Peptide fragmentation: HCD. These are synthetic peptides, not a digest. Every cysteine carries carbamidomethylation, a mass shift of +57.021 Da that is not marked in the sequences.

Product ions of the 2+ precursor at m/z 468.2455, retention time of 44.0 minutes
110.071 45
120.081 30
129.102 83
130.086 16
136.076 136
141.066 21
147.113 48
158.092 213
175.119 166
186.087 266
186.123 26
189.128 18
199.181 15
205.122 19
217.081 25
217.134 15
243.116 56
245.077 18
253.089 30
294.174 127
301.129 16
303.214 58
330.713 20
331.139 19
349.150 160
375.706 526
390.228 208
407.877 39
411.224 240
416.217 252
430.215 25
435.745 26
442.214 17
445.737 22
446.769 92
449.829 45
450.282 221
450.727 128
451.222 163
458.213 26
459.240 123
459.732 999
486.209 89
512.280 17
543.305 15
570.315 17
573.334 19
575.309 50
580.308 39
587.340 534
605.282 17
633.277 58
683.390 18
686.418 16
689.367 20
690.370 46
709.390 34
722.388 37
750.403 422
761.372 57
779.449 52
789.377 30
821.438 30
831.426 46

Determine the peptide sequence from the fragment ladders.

At charge 2+, a precursor m/z of 468.2455 gives a neutral mass of 934.476 Da.

Here is the y series, read from the C-terminus and starting from water plus a proton (19.018):
y1 175.119: +156.101 = R
y2 303.214: +128.095 = K
y3 450.282: +147.068 = F
y4 587.340: +137.058 = H
y5 750.403: +163.063 = Y
y6 821.438: +71.035 = A
MH+ - last y ion: 114.05 = N

b ladder, read from the N-terminal end, beginning with a proton (1.007):
b2 186.087: +185.080 = a gap, perhaps A + N, or G + Q
b3 349.150: +163.063 = Y
b4 486.209: +137.059 = H
b5 633.277: +147.068 = F
b6 761.372: +128.095 = K
Step from the last b ion to MH+ less water: 156.10 = R

The peptide NAYHFKR is the match, with a theoretical mass of 934.477 Da.

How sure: very high, 99%
Ions assigned: 110.071 -> immonium H, 120.081 -> immonium F, 136.076 -> immonium Y, 158.092 -> a2, 175.119 -> y1, 186.087 -> b2, 294.174 -> y4^2, 301.129 -> int. YH, 303.214 -> y2, 331.139 -> b3-H2O, 349.150 -> b3, 375.706 -> y5^2, 411.224 -> y6^2, 450.282 -> y3, 458.213 -> a4, 459.240 -> prec-H2O^2, 459.732 -> prec-NH3^2, 486.209 -> b4, 570.315 -> y4-NH3, 587.340 -> y4, 605.282 -> a5, 633.277 -> b5, 750.403 -> y5, 761.372 -> b6, 821.438 -> y6